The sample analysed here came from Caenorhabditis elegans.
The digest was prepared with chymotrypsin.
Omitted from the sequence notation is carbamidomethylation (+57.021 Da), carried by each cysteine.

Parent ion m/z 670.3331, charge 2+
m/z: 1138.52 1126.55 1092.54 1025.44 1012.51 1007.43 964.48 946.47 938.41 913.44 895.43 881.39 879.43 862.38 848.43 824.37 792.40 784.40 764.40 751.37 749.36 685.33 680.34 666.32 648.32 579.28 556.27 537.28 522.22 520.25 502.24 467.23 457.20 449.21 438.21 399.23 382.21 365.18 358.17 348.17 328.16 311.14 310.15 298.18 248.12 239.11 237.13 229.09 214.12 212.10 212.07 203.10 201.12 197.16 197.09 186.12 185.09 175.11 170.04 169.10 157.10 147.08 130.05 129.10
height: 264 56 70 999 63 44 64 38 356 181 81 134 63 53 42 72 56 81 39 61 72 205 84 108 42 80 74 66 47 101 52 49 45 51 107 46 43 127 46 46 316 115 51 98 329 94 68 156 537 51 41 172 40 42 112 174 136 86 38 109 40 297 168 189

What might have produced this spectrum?
VNNVEVHTAQTQ (almost certain, 99%)

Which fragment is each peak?
- 147.08: y1
- 248.12: y2
- 685.33: y6
- 784.40: y7
- 913.44: y8
- 1012.51: y9
- 1126.55: y10
- 214.12: b2
- 328.16: b3
- 556.27: b5
- 792.40: b7
- 964.48: b9
- 1092.54: b10
- 130.05: y1-17
- 358.17: y3-18
- 895.43: y8-18
- 197.09: b2-17
- 310.15: b3-18
- 311.14: b3-17
- 946.47: b9-18
- 186.12: a2
- 764.40: a7
- 229.09: internal NN
- 237.13: internal VH
- 239.11: internal HT
- 438.21: internal HTAQ
- 457.20: internal NNVE
- 467.23: internal EVHT

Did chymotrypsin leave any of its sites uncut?
None were missed.

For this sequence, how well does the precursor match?
Calculated m/z: 670.3337; error: -0.9 ppm.